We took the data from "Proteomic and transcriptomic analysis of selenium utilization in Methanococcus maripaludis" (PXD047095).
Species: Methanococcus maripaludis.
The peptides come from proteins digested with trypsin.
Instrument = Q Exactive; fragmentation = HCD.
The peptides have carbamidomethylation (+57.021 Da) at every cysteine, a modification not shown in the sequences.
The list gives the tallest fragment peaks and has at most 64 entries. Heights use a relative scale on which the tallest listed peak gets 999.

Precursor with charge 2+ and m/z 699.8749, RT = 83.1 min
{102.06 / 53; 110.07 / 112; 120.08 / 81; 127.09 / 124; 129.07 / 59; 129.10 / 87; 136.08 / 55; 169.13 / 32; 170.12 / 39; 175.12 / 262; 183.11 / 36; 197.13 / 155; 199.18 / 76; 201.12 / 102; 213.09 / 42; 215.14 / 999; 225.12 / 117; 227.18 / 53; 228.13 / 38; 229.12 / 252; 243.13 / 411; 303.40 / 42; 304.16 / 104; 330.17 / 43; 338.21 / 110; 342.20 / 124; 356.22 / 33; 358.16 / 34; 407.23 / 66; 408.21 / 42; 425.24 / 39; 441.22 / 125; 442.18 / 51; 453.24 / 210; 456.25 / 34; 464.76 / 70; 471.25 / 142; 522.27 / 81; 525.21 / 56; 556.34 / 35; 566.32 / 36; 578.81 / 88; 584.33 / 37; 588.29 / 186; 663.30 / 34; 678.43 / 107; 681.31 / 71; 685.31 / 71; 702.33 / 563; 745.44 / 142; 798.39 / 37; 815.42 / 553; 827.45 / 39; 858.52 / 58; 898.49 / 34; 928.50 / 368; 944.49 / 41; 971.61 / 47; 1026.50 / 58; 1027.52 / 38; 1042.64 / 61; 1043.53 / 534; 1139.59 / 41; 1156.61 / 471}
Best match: EILDLLNFHER [0.99]
Mods: none; Chemical formula: C63H99N17O19; Calculated mass: 1397.7303 Da; Intensity explained: 80%; Backbone bonds with an ion: 9 of 10; Order not shown by the fragments: E1-I2
Annotated peaks:
- 102.06: a1
- 110.07: immonium H
- 120.08: immonium F
- 175.12: y1
- 199.18: int IL-CO
- 201.12: int LD-CO
- 215.14: a2
- 225.12: b2-H2O
- 227.18: int IL
- 228.13: int LN
- 229.12: int LD
- 243.13: b2
- 304.16: y2
- 338.21: b3-H2O
- 342.20: int ILD
- 356.22: b3
- 408.21: y6 2+
- 441.22: y3
- 453.24: b4-H2O
- 456.25: y7-NH3 2+
- 464.76: y7 2+
- 471.25: b4
- 522.27: y8 2+
- 556.34: a5
- 566.32: b5-H2O
- 578.81: y9 2+
- 584.33: b5
- 588.29: y4
- 685.31: y5-NH3
- 702.33: y5
- 798.39: y6-NH3
- 815.42: y6
- 928.50: y7
- 1026.50: y8-NH3
- 1043.53: y8
- 1139.59: y9-NH3
- 1156.61: y9